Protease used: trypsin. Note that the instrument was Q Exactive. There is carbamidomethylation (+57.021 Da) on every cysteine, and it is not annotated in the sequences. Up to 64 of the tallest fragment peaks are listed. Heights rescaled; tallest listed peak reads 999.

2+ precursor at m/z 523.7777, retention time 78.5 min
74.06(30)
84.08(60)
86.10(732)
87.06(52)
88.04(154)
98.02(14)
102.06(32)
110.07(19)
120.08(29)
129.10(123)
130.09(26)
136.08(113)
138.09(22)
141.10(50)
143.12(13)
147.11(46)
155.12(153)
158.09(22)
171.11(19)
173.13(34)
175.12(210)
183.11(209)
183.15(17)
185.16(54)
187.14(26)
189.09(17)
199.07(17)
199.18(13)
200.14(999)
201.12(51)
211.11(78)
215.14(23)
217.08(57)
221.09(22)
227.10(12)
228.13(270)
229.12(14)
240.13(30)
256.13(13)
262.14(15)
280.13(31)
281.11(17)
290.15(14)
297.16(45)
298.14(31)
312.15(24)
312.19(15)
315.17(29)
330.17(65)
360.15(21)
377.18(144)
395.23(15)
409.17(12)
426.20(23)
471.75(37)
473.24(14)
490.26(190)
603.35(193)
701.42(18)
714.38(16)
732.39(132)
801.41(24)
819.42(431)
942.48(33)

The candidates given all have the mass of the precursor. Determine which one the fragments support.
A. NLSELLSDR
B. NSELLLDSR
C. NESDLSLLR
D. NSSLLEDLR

A, sequence NLSELLSDR. Match counts for b and y ions: 9 for A, 4 for B, 1 for C and 1 for D.

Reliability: 99%
Fragment assignments: Imm-L/I at 86.10, a_1 at 87.06, Imm-D at 88.04, Imm-E at 102.06, y_1-NH3 at 158.09, int. LS-CO at 173.13, y_1 at 175.12, int. LS-H2O at 183.11, int. SE-CO at 189.09, int. SE-H2O at 199.07, a_2 at 200.14, int. LS at 201.12, b_2-NH3 at 211.11, int. SE at 217.08, b_2 at 228.13, y_2 at 290.15, b_3-H2O at 297.16, b_3-NH3 at 298.14, int. LSE-H2O at 312.15, b_3 at 315.17, int. LSE at 330.17, y_3-NH3 at 360.15, y_3 at 377.18, b_4-H2O at 426.20, y_4-NH3 at 473.24, y_4 at 490.26, y_5 at 603.35, y_6-H2O at 714.38, y_6 at 732.39, y_7-H2O at 801.41, y_7 at 819.42